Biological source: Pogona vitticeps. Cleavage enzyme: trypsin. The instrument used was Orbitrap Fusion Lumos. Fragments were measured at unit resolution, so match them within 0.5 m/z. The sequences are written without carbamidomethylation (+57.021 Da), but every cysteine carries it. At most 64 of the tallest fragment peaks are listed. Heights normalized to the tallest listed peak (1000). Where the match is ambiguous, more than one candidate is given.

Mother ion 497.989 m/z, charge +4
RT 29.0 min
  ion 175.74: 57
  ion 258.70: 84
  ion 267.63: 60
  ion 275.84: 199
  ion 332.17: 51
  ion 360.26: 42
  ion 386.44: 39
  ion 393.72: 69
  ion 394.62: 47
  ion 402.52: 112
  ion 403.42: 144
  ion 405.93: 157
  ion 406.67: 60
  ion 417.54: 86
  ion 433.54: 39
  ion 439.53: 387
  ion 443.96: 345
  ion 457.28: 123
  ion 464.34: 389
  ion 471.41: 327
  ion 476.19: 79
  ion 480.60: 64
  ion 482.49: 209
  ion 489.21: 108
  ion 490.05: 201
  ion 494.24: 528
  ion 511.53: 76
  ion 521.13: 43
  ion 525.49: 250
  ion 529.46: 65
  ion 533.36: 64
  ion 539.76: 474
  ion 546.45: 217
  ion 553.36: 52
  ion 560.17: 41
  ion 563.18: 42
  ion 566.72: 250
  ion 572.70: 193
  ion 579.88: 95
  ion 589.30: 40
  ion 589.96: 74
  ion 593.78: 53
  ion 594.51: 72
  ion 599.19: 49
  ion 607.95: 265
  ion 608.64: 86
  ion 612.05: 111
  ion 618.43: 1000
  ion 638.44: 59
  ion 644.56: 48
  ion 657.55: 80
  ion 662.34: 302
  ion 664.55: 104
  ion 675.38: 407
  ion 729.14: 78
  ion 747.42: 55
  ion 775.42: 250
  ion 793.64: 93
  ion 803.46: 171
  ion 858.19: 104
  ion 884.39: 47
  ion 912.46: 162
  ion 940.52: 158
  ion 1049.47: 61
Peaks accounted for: 618.43 [y14+++], 539.76 [y8++], 675.38 [y5], 662.34 [b5], 607.95 [y9++], 525.49 [b8++], 775.42 [b6], 546.45 [y4], 572.70 [y13+++], 803.46 [y6], 912.46 [b7], 940.52 [y7], 405.93 [y9+++], 402.52 [y6++], 858.19 [y13++], 664.55 [y10++], 793.64 [y12++], 729.14 [y11++], 533.36 [b4], 1049.47 [b8], 747.42 [a6], 593.78 [b9++]
Match: HHEEEIHHHKEEIER [99%]
Modified residues: none
Chemical formula: C84H125N29O28
Monoisotopic mass: 1987.9249 Da
Bond coverage: 11 of 14
From protein: ATPase inhibitor, mitochondrial (ATP5IF1, A0A6J0V3U2)
Protein positions: 73-87
Measured neutral mass: 1987.927 Da